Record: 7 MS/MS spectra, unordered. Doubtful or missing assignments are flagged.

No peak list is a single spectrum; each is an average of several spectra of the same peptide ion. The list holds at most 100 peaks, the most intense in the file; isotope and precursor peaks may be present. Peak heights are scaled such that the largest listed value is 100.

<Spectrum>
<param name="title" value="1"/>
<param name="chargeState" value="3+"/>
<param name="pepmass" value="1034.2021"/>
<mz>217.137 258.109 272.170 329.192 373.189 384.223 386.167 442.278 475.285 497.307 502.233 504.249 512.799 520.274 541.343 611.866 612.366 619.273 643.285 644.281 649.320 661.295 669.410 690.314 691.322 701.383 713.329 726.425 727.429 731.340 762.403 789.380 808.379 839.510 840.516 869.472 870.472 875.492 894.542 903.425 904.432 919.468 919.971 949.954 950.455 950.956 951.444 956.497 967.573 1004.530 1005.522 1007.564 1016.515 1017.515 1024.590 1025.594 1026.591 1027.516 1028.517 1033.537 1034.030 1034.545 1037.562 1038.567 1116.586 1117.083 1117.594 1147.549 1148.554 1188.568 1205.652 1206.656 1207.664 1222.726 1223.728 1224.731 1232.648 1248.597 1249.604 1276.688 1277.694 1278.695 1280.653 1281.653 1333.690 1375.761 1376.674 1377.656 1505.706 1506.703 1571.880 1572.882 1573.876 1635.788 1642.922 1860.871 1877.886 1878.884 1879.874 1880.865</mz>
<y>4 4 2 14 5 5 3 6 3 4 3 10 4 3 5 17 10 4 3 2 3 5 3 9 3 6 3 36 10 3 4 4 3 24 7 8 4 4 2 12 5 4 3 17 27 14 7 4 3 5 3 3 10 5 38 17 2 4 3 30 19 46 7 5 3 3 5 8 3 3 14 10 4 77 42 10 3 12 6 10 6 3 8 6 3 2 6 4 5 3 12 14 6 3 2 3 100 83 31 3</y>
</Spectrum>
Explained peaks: y2 (272.170); y3 (329.192); y4 (442.278); y5 (541.343); y6 (669.410); y7 (726.425); y8 (839.510); y9 (967.573); y10 (1024.590); y10++ (512.799); y12 (1222.726); y12++ (611.866); y10-NH3 (1007.564); b9-H2O++ (502.233); b11-NH3 (1188.568); b17-H2O (1860.871); internal-VVGQ (384.223); y12++ M+1 (612.366); y7 M+1 (727.429); y8 M+1 (840.516); y10 M+1 (1025.594); y10 M+2 (1026.591); y12 M+1 (1223.728); y12 M+2 (1224.731)
Candidate: KGEMN(deam)FDVVIASPDAM(ox)RVVGQLGQVLGPR (prob. 80%); alternatively KGEM(ox)N(deam)FDVVIASPDAMRVVGQLGQVLGPR (prob. 10%)
Localization is not certain.
Protein match: Large ribosomal subunit protein uL1 (rplA, P0A7L0)

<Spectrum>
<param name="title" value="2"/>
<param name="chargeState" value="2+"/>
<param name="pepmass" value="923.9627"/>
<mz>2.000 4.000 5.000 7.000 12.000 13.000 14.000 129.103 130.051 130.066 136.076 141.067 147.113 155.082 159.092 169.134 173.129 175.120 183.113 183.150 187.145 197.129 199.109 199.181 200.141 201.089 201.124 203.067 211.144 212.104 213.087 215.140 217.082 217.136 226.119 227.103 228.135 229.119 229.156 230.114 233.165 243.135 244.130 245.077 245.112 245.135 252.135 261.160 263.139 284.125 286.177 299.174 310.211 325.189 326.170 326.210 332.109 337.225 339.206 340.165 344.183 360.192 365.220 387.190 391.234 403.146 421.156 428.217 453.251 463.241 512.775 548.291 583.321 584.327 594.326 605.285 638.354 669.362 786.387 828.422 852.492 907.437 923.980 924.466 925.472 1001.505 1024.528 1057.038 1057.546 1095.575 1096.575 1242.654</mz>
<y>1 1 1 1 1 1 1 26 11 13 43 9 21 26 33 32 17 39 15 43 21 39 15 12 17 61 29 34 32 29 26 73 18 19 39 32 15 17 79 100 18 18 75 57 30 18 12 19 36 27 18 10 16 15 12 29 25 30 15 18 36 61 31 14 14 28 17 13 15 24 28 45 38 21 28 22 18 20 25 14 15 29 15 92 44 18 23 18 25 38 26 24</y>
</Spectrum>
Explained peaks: y4 (421.156); y6 (605.285); b3 (228.135); b4 (299.174); b7 (669.362); b11 (1024.528); b12 (1095.575); b13 (1242.654); y2-H2O (201.089); y4-H2O (403.146); a3 (200.141); b12 M+1 (1096.575)
Candidate: LGGAQEIANAVAFLASDEA (prob. 90%)
Elemental formula: C80H127N21O29
Monoisotopic mass: 1845.9109 Da
Backbone bonds with an ion: 7 of 18
Protein match: 3-oxoacyl-[acyl-carrier-protein] reductase FabG (fabG, P0AEK2)

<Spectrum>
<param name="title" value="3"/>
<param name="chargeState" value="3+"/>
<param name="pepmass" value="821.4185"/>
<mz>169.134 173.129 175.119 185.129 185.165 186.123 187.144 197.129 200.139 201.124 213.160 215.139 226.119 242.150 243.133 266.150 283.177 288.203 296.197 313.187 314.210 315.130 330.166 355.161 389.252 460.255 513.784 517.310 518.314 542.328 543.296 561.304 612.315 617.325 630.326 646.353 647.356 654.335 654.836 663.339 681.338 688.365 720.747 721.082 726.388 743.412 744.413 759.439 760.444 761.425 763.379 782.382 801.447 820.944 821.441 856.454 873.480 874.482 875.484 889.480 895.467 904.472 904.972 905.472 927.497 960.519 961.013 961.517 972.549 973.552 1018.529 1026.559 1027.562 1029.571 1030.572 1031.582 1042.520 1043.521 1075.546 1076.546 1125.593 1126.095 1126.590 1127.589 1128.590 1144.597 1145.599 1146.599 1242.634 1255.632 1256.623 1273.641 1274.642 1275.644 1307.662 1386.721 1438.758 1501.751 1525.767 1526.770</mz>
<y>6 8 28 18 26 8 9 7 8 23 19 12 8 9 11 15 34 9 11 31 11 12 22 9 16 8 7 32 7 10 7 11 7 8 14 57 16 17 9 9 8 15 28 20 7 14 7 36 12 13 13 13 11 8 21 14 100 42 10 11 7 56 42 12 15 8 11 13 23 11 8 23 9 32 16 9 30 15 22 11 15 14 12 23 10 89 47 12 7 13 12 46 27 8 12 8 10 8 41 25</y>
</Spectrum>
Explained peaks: y1 (175.119); y2 (288.203); y3 (389.252); y4 (517.310); y5 (646.353); y6 (759.439); y7 (873.480); y8 (972.549); y9 (1029.571); y10 (1144.597); y11 (1273.641); y12 (1386.721); y13 (1501.751); b2 (185.129); b3 (313.187); b4 (460.255); b5 (561.304); b7 (761.425); y3-H2O++ (186.123); y7-NH3 (856.454); y11-H2O (1255.632); b5-H2O (543.296); b6-H2O (630.326); b7-H2O (743.412); internal-SL-CO (173.129); internal-TI-CO (187.144); internal-TI-H2O (197.129); internal-SL (201.124); internal-TI (215.139); internal-LQ(deam) (243.133); internal-SLQ(deam) (330.166); y4 M+1 (518.314); y5 M+1 (647.356); b7-H2O M+1 (744.413); y6 M+1 (760.444); y7 M+1 (874.482); y7 M+2 (875.484); y8 M+1 (973.552); y9 M+1 (1030.572); y9 M+2 (1031.582); y10 M+1 (1145.599); y10 M+2 (1146.599); y11-H2O M+1 (1256.623); y11 M+1 (1274.642); y11 M+2 (1275.644)
Candidate: LAQFTSLQ(deam)ADLEN(deam)GVNLEQTIR (prob. 99%)
Elemental formula: C106H172N28O39
Monoisotopic mass: 2461.2336 Da
Backbone bonds with an ion: 18 of 21
Protein match: Formate acetyltransferase 1 (pflB, P09373)

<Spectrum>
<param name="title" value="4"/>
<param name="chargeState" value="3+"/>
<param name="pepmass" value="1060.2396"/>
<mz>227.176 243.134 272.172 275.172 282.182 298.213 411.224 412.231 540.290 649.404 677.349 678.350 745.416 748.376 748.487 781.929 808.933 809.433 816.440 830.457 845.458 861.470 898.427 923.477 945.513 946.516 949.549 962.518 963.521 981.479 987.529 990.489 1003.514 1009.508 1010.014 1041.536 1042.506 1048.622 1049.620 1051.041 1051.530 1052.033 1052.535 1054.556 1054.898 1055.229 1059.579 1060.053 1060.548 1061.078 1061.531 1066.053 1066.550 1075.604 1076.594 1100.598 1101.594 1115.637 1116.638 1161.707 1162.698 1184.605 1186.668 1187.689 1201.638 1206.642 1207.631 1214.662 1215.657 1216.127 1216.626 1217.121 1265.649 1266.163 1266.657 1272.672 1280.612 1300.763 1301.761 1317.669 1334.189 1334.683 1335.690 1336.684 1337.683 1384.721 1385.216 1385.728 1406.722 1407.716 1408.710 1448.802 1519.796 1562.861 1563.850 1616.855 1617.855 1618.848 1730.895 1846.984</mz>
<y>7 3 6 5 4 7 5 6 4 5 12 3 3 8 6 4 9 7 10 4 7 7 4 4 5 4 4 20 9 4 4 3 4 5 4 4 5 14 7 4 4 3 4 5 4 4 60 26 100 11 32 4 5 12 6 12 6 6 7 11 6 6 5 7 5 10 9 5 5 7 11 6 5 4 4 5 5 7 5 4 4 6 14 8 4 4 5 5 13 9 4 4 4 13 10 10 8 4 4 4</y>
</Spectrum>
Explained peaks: y3 (275.172); y4 (412.231); y5 (540.290); y6 (677.349); y8 (861.470); y9 (962.518); y10 (1075.604); y11 (1206.642); y12 (1335.690); y13 (1406.722); y14 (1519.796); y15 (1616.855); y15++ (808.933); y16 (1730.895); y19++ (1009.508); y20++ (1066.053); y24++ (1265.649); y25++ (1334.189); y26++ (1384.721); b2 (227.176); b3 (298.213); b6 (649.404); b9 (949.549); b10 (1048.622); b11 (1161.707); b14 (1448.802); b15 (1562.861); b15++ (781.929); b16++ (830.457); y12-H2O (1317.669); b21-NH3++ (1100.598); p-NH3+++ (1054.556); internal-PLA (282.182); internal-PLAE (411.224); y6 M+1 (678.350); y15++ M+1 (809.433); y9 M+1 (963.521); y19++ M+1 (1010.014); b10 M+1 (1049.620); p-NH3+++ M+1 (1054.898); p-NH3+++ M+2 (1055.229); y20++ M+1 (1066.550); y10 M+1 (1076.594); b11 M+1 (1162.698); y11 M+1 (1207.631); y24++ M+1 (1266.163); y24++ M+2 (1266.657); y25++ M+1 (1334.683); y12 M+1 (1336.684); y12 M+2 (1337.683); y26++ M+1 (1385.216); y26++ M+2 (1385.728); y13 M+1 (1407.716); y13 M+2 (1408.710); b15 M+1 (1563.850); y15 M+1 (1617.855); y15 M+2 (1618.848)
Candidate: LLAITHVSNVLGTENPLAEMITLAHQHGAK (prob. 99%)
Elemental formula: C140H232N40O42S
Monoisotopic mass: 3177.6969 Da
Backbone bonds with an ion: 21 of 29
Protein match: Cysteine desulfurase (sufS, P77444)

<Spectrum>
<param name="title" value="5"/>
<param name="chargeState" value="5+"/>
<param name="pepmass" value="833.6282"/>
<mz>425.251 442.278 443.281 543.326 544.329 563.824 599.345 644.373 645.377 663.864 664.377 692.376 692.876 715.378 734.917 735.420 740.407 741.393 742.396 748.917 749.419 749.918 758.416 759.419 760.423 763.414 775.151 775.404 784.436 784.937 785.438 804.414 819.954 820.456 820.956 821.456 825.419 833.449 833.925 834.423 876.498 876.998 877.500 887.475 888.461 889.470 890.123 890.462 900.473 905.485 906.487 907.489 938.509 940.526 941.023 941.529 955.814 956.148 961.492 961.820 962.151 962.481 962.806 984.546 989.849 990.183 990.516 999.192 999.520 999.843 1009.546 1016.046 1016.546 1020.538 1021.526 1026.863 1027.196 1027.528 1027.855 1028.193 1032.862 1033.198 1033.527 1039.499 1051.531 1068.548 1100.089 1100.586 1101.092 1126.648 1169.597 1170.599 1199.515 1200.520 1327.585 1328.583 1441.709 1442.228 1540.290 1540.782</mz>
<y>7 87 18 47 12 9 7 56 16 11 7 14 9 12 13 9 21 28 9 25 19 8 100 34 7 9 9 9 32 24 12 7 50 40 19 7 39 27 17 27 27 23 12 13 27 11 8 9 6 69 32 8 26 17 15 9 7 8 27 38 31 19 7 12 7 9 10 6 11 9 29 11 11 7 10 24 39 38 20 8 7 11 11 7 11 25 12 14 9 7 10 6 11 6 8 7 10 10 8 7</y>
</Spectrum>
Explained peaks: y4 (442.278); y5 (543.326); y6 (644.373); y7 (758.416); y8 (905.485); y9 (1068.548); y10 (1169.597); b9 (1126.648); b9++ (563.824); b10++ (599.345); b11++ (663.864); b12++ (692.376); b13++ (748.917); b14++ (784.436); b15++ (819.954); b16++ (876.498); b17++ (940.526); b18++ (1020.538); b27+++ (961.492); b29+++ (1032.862); y4-NH3 (425.251); y7-H2O (740.407); y7-NH3 (741.393); y8-H2O (887.475); y8-NH3 (888.461); y9-NH3 (1051.531); b29-NH3++ (1540.290); y4 M+1 (443.281); y5 M+1 (544.329); y6 M+1 (645.377); b11++ M+1 (664.377); b12++ M+1 (692.876); y7-NH3 M+1 (742.396); b13++ M+1 (749.419); b13++ M+2 (749.918); y7 M+1 (759.419); y7 M+2 (760.423); b14++ M+1 (784.937); b14++ M+2 (785.438); b15++ M+1 (820.456); b15++ M+2 (820.956); b15++ M+3 (821.456); b16++ M+1 (876.998); b16++ M+2 (877.500); y8-NH3 M+1 (889.470); y8-NH3 M+2 (890.462); y8 M+1 (906.487); y8 M+2 (907.489); b17++ M+1 (941.023); b17++ M+2 (941.529); b27+++ M+1 (961.820); b27+++ M+2 (962.151); b27+++ M+3 (962.481); b29+++ M+1 (1033.198); b29+++ M+2 (1033.527); y10 M+1 (1170.599); b29-NH3++ M+1 (1540.782)
Candidate: LIDC(cam)RKQLVAEGIAAIQC(cam)GAFHNTTGGLTYFNTTPLGR (prob. 99%)
Elemental formula: C182H291N53O55S2
Monoisotopic mass: 4163.1045 Da
Backbone bonds with an ion: 18 of 37
Protein match: Argininosuccinate synthase (argG, P0A6E4)

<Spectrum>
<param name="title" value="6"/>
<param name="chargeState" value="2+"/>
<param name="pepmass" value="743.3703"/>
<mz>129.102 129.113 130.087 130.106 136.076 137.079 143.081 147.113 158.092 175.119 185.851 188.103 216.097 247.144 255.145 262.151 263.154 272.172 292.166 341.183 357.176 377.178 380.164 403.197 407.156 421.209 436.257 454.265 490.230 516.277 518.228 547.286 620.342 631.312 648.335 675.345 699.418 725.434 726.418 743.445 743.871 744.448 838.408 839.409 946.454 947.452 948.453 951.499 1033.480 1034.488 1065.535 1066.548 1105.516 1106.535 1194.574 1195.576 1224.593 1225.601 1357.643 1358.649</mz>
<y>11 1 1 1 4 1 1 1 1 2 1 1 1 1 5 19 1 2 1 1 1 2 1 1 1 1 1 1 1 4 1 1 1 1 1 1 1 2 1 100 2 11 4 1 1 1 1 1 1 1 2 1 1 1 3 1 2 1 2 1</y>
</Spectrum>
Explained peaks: y1 (175.119); y2 (262.151); y3 (377.178); y5 (547.286); y6 (675.345); y7 (838.408); y8 (951.499); y9 (1065.535); y10 (1194.574); y11 (1357.643); b2 (292.166); b3 (421.209); b5 (648.335); b10 (1224.593); y1-NH3 (158.092); b3-H2O (403.197); b4-NH3 (518.228); b5-NH3 (631.312); b8-NH3++ (490.230); a5 (620.342); internal-ENI (357.176); internal-YEN (407.156); imm(R) (129.113); imm(Y) (136.076); imm(Y) M+1 (137.079); y2 M+1 (263.154); y7 M+1 (839.409); y9 M+1 (1066.548); y10 M+1 (1195.576); b10 M+1 (1225.601); y11 M+1 (1358.649)
Candidate: KYENIYQGLN(deam)SR (prob. 99%)
Elemental formula: C65H100N18O22
Monoisotopic mass: 1484.7260 Da
Backbone bonds with an ion: 10 of 11

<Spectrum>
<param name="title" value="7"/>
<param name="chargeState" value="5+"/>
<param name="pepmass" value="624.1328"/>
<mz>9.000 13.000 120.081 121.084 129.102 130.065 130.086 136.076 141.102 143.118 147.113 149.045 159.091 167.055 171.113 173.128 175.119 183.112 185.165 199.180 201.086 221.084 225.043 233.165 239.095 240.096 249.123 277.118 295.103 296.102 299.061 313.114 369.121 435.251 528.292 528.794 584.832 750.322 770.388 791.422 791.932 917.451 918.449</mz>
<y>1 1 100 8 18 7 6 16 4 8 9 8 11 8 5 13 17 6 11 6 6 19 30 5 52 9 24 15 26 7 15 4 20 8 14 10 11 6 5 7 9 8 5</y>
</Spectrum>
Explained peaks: y1 (175.119); y8++ (435.251); y9++ (528.292); y10++ (584.832); y14++ (791.422); b7 (770.388); b8 (917.451); imm(F) (120.081); imm(W) (159.091); imm(F) M+1 (121.084); y9++ M+1 (528.794); y14++ M+1 (791.932); b8 M+1 (918.449)
Candidate: KLNMGPEFLSAFTVGDQLLWGAAEPLRR (prob. 90%)
Elemental formula: C142H222N38O39S
Monoisotopic mass: 3115.6277 Da
Backbone bonds with an ion: 7 of 27
Protein match: Aspartate-semialdehyde dehydrogenase (asd, P0A9Q9)

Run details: Sample from Escherichia coli. The spectra were recorded with HCD fragmentation.